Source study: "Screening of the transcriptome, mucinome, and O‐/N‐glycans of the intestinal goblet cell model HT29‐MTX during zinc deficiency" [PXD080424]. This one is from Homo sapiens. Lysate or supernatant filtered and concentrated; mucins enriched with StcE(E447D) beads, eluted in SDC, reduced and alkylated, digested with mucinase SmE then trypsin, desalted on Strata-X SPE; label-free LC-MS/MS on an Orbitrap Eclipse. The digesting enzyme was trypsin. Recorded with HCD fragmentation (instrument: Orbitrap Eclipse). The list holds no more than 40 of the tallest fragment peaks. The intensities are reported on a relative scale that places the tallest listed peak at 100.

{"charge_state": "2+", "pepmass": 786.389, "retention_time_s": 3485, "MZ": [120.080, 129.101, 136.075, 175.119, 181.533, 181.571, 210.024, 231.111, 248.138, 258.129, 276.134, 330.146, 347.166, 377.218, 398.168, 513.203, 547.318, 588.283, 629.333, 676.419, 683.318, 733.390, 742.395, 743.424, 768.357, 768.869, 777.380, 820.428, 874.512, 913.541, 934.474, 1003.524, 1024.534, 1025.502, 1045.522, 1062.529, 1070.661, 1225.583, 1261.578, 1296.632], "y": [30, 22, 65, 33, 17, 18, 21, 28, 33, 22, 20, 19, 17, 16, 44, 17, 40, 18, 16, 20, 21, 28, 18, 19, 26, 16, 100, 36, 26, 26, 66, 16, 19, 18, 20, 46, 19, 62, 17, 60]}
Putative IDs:
#1 QFAYQNSWGLTTR 99%
Chemical formula: C71H102N20O21
Matched intensity: 57%
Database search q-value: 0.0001
Protein: Bifunctional glutamate/proline--tRNA ligase (EPRS1, P07814)
Position in protein: 1266-1278
Organism: Homo sapiens
Observed mass: 1570.763 Da
Residues whose order the peaks leave open: Q1-F2, G9-L10
Matched peaks: 175.119 y1; 377.218 y3; 547.318 y5; 733.390 y6; 820.428 y7; 934.474 y8; 1062.529 y9; 1225.583 y10; 1296.632 y11; 276.134 b2; 347.166 b3; 330.146 b3-NH3; 248.138 a2; 777.380 prec-H2O^2; 120.080 immonium F; 136.075 immonium Y